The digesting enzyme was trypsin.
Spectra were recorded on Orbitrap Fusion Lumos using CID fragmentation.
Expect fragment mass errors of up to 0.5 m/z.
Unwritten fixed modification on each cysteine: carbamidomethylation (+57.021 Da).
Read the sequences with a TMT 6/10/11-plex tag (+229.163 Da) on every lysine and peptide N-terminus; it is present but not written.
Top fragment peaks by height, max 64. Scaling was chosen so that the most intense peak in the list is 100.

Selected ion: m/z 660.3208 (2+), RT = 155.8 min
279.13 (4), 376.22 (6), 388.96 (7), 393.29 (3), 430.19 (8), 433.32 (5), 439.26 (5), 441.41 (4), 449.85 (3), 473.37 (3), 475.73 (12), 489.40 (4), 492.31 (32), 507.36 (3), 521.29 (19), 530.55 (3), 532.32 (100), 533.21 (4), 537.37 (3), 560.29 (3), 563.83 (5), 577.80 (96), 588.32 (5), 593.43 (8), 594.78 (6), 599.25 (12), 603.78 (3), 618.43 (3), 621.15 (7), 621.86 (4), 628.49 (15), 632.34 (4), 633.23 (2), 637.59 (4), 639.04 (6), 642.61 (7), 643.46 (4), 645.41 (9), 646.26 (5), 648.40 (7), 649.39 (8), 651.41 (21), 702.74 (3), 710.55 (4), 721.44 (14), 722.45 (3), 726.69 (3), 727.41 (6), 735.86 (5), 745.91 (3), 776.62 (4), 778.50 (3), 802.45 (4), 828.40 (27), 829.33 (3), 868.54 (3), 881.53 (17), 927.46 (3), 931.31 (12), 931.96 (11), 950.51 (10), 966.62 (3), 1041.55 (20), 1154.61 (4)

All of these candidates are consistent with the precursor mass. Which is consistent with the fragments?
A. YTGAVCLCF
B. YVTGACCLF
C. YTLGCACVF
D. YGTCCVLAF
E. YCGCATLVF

YVTGACCLF, listed as B. Matched b and y ions per candidate: 8 for A, 13 for B, 3 for C, 4 for D and 4 for E.

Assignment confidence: firm, 99%
Annotation:
* 279.13 = y2
* 439.26 = y3
* 599.25 = y4
* 727.41 = y6
* 828.40 = y7
* 927.46 = y8
* 393.29 = b1
* 492.31 = b2
* 593.43 = b3
* 721.44 = b5
* 881.53 = b6
* 1041.55 = b7
* 1154.61 = b8
* 632.34 = b4-H2O
* 651.41 = precursor-H2O²⁺
* 722.45 = b5 13C
* 829.33 = y7 13C